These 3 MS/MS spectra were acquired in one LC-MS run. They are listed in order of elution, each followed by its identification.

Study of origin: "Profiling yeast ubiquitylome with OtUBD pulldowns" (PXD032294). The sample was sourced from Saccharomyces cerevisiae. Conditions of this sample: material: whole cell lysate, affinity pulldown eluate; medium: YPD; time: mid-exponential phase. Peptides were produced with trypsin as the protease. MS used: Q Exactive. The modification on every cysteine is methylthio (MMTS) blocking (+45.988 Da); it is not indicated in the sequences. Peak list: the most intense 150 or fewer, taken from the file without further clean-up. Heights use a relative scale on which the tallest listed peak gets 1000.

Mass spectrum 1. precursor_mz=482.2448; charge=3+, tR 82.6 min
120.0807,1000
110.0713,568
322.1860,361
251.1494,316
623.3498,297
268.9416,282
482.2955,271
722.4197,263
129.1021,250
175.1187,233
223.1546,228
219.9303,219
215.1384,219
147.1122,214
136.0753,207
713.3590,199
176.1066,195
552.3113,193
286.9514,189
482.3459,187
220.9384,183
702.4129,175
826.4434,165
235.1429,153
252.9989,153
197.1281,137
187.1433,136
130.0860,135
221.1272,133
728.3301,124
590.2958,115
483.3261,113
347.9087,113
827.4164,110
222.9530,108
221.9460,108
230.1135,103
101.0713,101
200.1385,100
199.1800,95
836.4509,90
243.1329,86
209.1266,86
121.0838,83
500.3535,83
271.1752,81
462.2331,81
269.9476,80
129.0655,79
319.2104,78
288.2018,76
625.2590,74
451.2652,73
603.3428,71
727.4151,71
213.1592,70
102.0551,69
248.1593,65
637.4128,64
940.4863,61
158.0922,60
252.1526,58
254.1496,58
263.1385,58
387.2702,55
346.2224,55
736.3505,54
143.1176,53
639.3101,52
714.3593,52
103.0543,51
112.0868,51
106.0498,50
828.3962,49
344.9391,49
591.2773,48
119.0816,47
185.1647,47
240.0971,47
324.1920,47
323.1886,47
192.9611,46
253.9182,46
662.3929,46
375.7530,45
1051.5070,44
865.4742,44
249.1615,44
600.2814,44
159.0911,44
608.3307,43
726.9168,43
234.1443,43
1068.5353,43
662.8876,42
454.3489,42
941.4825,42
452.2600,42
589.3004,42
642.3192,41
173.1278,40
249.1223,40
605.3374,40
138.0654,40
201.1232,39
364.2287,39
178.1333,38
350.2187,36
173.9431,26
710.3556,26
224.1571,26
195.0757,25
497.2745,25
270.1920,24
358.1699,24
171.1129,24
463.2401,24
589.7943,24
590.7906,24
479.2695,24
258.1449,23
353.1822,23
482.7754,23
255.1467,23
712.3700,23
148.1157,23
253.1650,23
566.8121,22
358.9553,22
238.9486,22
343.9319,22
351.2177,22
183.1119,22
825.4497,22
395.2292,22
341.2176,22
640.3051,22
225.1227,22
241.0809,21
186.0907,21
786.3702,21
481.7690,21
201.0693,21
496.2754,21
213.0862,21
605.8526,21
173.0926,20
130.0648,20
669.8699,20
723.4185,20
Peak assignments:
mz,ion
147.1122,y1 +K
462.2331,y3 +WE
591.2773,y4 +E
728.3301,y5 +H
940.4863,y7 +IV
1068.5353,y8 +Q
249.1223,b2 +FT
129.1021,y1-H2O
130.0860,y1-NH3
258.1449,y2-H2O
1051.5070,y8-NH3
589.7943,y9-H2O^2+
590.2958,y9-NH3^2+
836.4509,b7-H2O
221.1272,a2
341.2176,int(QIV)
350.2187,int(IVH)
358.1699,int(TQQ)
101.0713,imm. Q
102.0551,imm. E
110.0713,imm. H
120.0807,imm. F
159.0911,imm. W
121.0838,imm. F M+1
148.1157,y1 M+1
463.2401,y3 M+1
941.4825,y7 M+1
First choice: FTQQIVHEWEK
Probability: 99%
Runners-up: none
Elemental formula: C67H97N17O19
Theoretical neutral mass: 1443.7147 Da
Precursor mass error: -1.4 ppm
Backbone bonds with an ion: 7 of 10
Species: Saccharomyces cerevisiae
Observed mass: 1443.713 Da
Apparently also in the isolation window: EIVATYLR, charge 2, m/z 482.78; its peaks: y1 175.1187, b2 243.1329, y2 288.2018, y3 451.2652, y4 552.3113, y5 623.3498, y6 722.4197

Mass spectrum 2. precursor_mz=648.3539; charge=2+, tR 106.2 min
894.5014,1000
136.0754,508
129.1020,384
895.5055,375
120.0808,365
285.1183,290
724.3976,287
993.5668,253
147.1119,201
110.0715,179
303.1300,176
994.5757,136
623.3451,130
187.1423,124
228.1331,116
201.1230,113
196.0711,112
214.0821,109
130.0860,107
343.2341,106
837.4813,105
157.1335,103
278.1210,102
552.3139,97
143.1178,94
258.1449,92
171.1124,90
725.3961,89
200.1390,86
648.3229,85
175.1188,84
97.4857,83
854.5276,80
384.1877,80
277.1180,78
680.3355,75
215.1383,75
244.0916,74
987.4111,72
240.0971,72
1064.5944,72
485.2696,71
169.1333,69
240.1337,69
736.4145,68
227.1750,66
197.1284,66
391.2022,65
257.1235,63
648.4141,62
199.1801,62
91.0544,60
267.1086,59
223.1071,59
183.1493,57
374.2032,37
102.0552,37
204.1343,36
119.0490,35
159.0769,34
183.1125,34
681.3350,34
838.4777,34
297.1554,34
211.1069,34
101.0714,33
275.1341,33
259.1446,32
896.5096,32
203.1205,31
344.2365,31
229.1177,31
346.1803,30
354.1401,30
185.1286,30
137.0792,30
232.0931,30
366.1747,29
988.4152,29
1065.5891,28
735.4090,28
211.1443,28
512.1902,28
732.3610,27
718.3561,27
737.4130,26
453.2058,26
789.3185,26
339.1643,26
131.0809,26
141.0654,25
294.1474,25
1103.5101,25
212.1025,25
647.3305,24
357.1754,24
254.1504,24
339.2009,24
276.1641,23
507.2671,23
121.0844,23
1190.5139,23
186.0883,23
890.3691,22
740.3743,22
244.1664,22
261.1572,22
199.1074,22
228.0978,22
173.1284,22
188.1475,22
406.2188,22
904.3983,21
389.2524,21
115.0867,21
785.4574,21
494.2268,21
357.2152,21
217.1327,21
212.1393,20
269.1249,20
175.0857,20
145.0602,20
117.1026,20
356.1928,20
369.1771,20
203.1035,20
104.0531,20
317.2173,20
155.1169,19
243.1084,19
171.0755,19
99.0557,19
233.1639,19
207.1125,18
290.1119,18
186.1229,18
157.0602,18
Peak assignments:
mz,ion
175.1188,y1 +R
276.1641,y2 +T
389.2524,y3 +I
552.3139,y4 +Y
623.3451,y5 +A
724.3976,y6 +T
837.4813,y7 +L
894.5014,y8 +G
993.5668,y9 +V
1064.5944,y10 +A
145.0602,b2 +GS
232.0931,b3 +S
303.1300,b4 +A
259.1446,y2-NH3
214.0821,b3-H2O
285.1183,b4-H2O
384.1877,b5-H2O
275.1341,a4
228.1331,int(AVG)
240.1337,int(SAV-H2O)
258.1449,int(SAV)
136.0754,imm. Y
137.0792,imm. Y M+1
725.3961,y6 M+1
838.4777,y7 M+1
895.5055,y8 M+1
896.5096,y8 M+2
994.5757,y9 M+1
1065.5891,y10 M+1
First choice: GSSAVGLTAYITR
Probability: 99%
Runners-up: none
Elemental formula: C56H94N16O19
Theoretical neutral mass: 1294.6881 Da
Precursor mass error: +4.0 ppm
Backbone bonds with an ion: 11 of 12
Species: Saccharomyces cerevisiae
Observed mass: 1294.693 Da

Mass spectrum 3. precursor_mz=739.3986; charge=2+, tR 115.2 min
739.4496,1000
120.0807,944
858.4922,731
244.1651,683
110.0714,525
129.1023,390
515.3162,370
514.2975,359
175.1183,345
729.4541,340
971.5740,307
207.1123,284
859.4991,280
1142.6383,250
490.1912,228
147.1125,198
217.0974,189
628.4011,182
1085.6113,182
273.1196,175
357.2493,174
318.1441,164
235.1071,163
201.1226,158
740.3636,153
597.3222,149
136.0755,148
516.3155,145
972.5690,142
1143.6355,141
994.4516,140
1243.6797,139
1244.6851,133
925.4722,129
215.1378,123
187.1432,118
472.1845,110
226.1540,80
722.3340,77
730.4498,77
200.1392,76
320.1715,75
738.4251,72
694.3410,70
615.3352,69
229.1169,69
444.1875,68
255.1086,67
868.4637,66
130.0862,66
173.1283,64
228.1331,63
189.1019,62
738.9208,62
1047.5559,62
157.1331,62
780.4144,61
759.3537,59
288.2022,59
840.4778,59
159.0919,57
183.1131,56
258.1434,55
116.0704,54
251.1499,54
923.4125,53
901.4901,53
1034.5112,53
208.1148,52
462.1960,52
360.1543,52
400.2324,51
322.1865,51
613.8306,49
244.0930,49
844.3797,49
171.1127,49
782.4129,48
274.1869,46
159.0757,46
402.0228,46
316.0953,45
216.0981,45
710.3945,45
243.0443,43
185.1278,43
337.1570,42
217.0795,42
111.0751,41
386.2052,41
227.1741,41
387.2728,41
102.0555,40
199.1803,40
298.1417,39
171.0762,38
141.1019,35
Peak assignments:
mz,ion
147.1125,y1 +K
244.1651,y2 +P
357.2493,y3 +L
515.3162,y5 +GT
628.4011,y6 +L
729.4541,y7 +T
858.4922,y8 +E
971.5740,y9 +I
1085.6113,y10 +N
1142.6383,y11 +G
1243.6797,y12 +T
235.1071,b2 +FS
129.1023,y1-H2O
130.0862,y1-NH3
226.1540,y2-H2O
840.4778,y8-H2O
613.8306,y12-NH3^2+
217.0974,b2-H2O
318.1441,b3-H2O
490.1912,b5-NH3
207.1123,a2
159.0757,int(TG)
171.1127,int(LG)
187.1432,int(TL-CO)
200.1392,int(NI-CO)
215.1378,int(TL)
228.1331,int(NI)
255.1086,int(TGN-H2O)
273.1196,int(TGN)
386.2052,int(TGNI)
102.0555,imm. E
120.0807,imm. F
208.1148,a2 M+1
516.3155,y5 M+1
859.4991,y8 M+1
972.5690,y9 M+1
1143.6355,y11 M+1
1244.6851,y12 M+1
First choice: FSTGNIETLGTLPK
Probability: 99%
Runners-up: none
Elemental formula: C66H108N16O22
Theoretical neutral mass: 1476.7824 Da
Precursor mass error: +0.2 ppm
Backbone bonds with an ion: 11 of 13
Species: Saccharomyces cerevisiae
Observed mass: 1476.783 Da